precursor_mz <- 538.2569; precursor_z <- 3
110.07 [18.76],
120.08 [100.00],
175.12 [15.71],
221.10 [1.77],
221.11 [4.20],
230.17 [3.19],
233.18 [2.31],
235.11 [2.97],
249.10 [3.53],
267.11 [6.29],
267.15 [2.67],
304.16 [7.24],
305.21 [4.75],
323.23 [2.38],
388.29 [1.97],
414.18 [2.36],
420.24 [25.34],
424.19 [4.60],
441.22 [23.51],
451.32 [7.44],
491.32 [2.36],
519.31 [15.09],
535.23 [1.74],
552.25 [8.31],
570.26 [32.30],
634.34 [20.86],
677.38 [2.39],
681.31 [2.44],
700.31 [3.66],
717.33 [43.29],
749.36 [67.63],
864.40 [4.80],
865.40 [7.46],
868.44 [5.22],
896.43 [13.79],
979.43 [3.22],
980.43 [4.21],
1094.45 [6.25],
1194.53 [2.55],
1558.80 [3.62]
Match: (tmtpro)-DVDDFFEHER 99%
Calculated mass: 1611.7490 Da; Bonds covered: 9 of 9; From protein: Sorting nexin (Snx6, F7FPM8); Protein positions: 213-222
Assigned peaks: y1 175.12, y2 304.16, y3 441.22, y3^2+ 221.11, y4 570.26, y5 717.33, y6 864.40, y7 979.43, y8 1094.45, b1 420.24, b2 519.31, b3 634.34, b4 749.36, b5 896.43, y3-17 424.19, y4-18 552.25, y5-17 700.31, a2 491.32, a5 868.44, internal-EH-18 249.10, internal-EH 267.11, internal-FEH 414.18, imm H 110.07, imm F 120.08, intact tag 305.21

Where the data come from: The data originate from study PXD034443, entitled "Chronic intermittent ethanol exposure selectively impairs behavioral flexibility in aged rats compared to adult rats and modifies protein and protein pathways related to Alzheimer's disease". The specimen is from Rattus norvegicus. Sample conditions: material: hippocampus; time: aged (70 weeks old at start); tmt mix: ethanol gavage and water gavage rats; fraction: 8. The sample was digested using trypsin. These spectra were measured on Q Exactive HF.